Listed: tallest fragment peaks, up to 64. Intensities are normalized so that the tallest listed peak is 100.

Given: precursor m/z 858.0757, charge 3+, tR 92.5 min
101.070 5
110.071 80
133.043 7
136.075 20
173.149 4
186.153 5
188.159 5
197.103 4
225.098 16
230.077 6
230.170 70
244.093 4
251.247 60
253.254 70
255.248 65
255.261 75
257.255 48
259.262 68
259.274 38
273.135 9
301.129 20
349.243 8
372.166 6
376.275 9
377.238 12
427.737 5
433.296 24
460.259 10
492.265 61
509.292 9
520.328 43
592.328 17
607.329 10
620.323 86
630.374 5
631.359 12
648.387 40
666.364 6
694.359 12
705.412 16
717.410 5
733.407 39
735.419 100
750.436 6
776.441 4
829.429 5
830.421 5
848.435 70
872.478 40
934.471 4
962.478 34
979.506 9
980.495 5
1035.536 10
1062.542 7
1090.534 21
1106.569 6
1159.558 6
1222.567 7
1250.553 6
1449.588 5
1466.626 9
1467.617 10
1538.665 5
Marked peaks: 376.275 = y1, 433.296 = y2, 520.328 = y3, 648.387 = y4, 735.419 = y5, 872.478 = y6, 1035.536 = y7, 1106.569 = y8, 377.238 = b1, 492.265 = b2, 620.323 = b3, 733.407 = b4, 848.435 = b5, 962.478 = b6, 1090.534 = b7, 1466.626 = b10, 630.374 = y4-H2O, 631.359 = y4-NH3, 717.410 = y5-H2O, 427.737 = y6-H2O 2+, 830.421 = b5-H2O, 349.243 = a1, 592.328 = a3, 705.412 = a4, 1062.542 = a7, 197.103 = internal-HS-CO, 225.098 = internal-HS, 230.077 = internal-DN, 244.093 = internal-DQ, 273.135 = internal-YH-CO, 301.129 = internal-YH, 372.166 = internal-AYH, 101.070 = Imm-Q, 110.071 = Imm-H, 133.043 = Imm-C(cam), 136.075 = Imm-Y, 230.170 = intact tag
First choice: [+229.1629]-FDQIDNQC[+57.0215]TN[+0.9840]AYHSQSGK[+229.1629] [high, 95%]
Modified residues: a TMT 6/10/11-plex tag on the N-terminus, carbamidomethylation on C8, deamidation on N10 and a TMT 6/10/11-plex tag on K18
Molecular formula: C103[13C]8H168N28[15N]2O38S
Error: -0.5 ppm
Matched intensity: 63%
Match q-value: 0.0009
Protein's organism: Mytilus galloprovincialis
Measured neutral mass: 2571.205 Da
Order not shown by the fragments: C8-N10

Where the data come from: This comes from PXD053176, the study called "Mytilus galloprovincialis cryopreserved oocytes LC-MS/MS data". The sample originates from Mytilus galloprovincialis. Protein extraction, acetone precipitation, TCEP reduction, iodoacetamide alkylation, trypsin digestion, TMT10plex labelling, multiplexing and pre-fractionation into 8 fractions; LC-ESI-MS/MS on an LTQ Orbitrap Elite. Sample details: material: oocytes; multiplexed conditions: seawater control, DMSO 1.5 M, ethylene glycol 1.5 M, each cryoprotectant with flash freezing or monitored slow freezing; fraction: 3. Peptides were produced with trypsin as the protease. Instrument | LTQ Orbitrap Elite.